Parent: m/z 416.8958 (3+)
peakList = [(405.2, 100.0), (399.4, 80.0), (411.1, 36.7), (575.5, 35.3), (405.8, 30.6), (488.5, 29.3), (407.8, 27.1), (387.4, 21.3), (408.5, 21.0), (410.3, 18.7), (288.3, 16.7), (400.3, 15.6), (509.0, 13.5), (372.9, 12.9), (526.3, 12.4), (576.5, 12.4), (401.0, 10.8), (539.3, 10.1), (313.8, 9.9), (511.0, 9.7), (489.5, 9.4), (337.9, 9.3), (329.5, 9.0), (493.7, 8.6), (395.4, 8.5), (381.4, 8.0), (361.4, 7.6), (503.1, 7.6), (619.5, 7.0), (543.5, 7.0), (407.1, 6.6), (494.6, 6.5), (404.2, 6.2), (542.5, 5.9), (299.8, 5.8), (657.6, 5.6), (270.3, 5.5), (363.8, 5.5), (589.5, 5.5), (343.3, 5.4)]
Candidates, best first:
1. KREEMSTVLR (98%)
Modifications: none
Calculated mass: 1247.6656 Da
Precursor mass error: -0.0 ppm
Intensity explained: 31%
Bond coverage: 4 of 9
Marked peaks:
- 387.4: y3+
- 488.5: y4+
- 575.5: y5+
- 543.5: b4+
- 337.9: b5++
- 381.4: b6++
- 270.3: y2-H2O+
- 526.3: b4-NH3+
- 288.3: y2+ or y5++
- 411.1: p-H2O+++
- 489.5: y4+ iso1
- 576.5: y5+ iso1

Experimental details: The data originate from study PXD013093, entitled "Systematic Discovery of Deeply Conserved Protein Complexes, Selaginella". Origin (species): Selaginella moellendorffii. Conditions of this sample: run type: fraction series; material: green tissue; extract: native protein extract, size exclusion chromatography; fraction: SEC fraction 04. Protein cleavage by trypsin. Which instrument? Orbitrap Fusion Lumos. Expect fragment mass errors of up to 0.5 m/z.